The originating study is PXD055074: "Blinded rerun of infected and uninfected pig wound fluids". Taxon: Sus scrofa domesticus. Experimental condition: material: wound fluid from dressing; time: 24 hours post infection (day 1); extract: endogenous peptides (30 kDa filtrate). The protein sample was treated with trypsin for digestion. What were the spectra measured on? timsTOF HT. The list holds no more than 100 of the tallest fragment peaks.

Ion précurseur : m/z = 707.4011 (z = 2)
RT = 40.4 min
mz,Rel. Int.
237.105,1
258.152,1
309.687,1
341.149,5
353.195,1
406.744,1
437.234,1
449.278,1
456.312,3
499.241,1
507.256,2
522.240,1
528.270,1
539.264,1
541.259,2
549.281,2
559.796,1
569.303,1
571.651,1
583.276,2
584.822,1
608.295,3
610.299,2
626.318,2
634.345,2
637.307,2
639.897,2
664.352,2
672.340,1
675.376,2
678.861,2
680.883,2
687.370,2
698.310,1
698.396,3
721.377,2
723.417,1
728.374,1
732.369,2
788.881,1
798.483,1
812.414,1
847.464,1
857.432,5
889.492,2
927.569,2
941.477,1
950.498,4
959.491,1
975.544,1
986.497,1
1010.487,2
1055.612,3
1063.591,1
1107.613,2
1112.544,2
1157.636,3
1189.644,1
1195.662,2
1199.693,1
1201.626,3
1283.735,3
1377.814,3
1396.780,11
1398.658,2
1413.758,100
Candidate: EKTQEQLTPLVK
Estimated probability: 65%
Labelled peaks:
456.312,y_4
528.270,b_9^2
584.822,b_10^2
634.345,b_11^2
698.396,parent-H2O^2
857.432,b_7
927.569,y_8
1055.612,y_9